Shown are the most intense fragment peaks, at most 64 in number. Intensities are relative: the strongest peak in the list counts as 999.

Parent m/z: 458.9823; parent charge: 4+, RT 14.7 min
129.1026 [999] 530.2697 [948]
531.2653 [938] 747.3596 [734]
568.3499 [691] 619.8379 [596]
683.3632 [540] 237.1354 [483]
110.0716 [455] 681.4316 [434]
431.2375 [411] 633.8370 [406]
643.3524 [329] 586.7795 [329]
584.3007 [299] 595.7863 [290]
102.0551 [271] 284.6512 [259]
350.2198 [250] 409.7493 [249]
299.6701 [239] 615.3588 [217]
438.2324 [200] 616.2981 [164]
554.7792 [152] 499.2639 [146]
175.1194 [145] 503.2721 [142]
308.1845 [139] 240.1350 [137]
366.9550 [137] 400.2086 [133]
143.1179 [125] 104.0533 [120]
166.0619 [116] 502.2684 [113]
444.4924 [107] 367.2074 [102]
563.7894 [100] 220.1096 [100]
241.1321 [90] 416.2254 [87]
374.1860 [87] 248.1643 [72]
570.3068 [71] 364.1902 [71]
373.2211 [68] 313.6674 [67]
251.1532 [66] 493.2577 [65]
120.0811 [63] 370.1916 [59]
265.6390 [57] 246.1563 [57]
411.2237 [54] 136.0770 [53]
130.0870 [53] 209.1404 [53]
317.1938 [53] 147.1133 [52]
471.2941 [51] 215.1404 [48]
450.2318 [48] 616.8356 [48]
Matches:
  TRTGNLEGEKPM(ox)WAAR, 99%
Formula: C77H125N25O25S | Intensity explained: 42% | Backbone bonds with an ion: 10 of 15 | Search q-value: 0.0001 | Residues whose order the peaks leave open: T1-G4, G8-E9, P11-M12
Fragment ions:
102.0551,immonium E
104.0533,immonium M
175.1194,y1
241.1321,b2-NH3
246.1563,y2
265.6390,b5^2+
313.6674,b6-NH3^2+
317.1938,y3
374.1860,y6^2+
416.2254,b4
438.2324,y7^2+
499.2639,y9-CH4SO^2+
503.2721,y4
530.2697,b5
531.2653,y9^2+
563.7894,y10-CH4SO^2+
586.7795,y10-H2O^2+
595.7863,y10^2+
615.3588,a6
643.3524,b6
683.3632,y6-CH4SO
747.3596,y6

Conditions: Sampled organism(s): Desulfofundulus sp. TPOSR. Sample conditions: strain: TPOSR (DSM 110707); genome: GCF_011393055.1; material: cells; treatment: lactate (20 mM) as electron donor; time: mid-exponential phase. Cleaved with trypsin. Spectra were recorded on Orbitrap Exploris 480 using HCD fragmentation.